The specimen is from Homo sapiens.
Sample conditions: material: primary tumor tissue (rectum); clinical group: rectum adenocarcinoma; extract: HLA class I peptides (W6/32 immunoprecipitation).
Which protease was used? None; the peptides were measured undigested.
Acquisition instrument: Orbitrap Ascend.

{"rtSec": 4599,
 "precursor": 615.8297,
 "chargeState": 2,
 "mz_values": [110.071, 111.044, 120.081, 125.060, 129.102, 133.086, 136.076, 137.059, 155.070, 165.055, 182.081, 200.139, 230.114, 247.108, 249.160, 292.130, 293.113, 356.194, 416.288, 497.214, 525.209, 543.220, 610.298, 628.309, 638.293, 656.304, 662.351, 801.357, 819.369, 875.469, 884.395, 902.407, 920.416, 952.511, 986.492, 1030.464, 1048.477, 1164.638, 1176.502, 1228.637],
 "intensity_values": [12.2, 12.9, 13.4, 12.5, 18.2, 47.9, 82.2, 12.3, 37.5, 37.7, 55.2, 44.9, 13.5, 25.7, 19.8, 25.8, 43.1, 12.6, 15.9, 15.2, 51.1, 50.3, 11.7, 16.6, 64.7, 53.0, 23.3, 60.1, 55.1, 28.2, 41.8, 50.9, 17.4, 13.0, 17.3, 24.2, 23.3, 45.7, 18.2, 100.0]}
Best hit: NLQNVDMKIGV
How sure: 90%
Mods: none
Elemental formula: C52H91N15O17S
Intensity explained: 11%
Bond coverage: 3 of 10
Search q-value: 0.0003
Protein: CD44 antigen (CD44, P16070)
Location: 732-742
Species: Homo sapiens
Order taken from the database: N1-Q3, N4-V5, D6-M7, K8-V11
Assigned peaks:
| m/z | ion |
|---|---|
| 416.288 | y4 |
| 662.351 | y6 +DM |
| 875.469 | y8 +NV |
| 356.194 | b3 +NLQ |
| 986.492 | y9-NH3 |
| 200.139 | a2 |
Likely interfering peptide: EEFHIYTQY, 2+, precursor 615.28. Ions: y1 182.081, b4 543.220, b5 656.304, b6 819.369, b7 920.416, b8 1048.477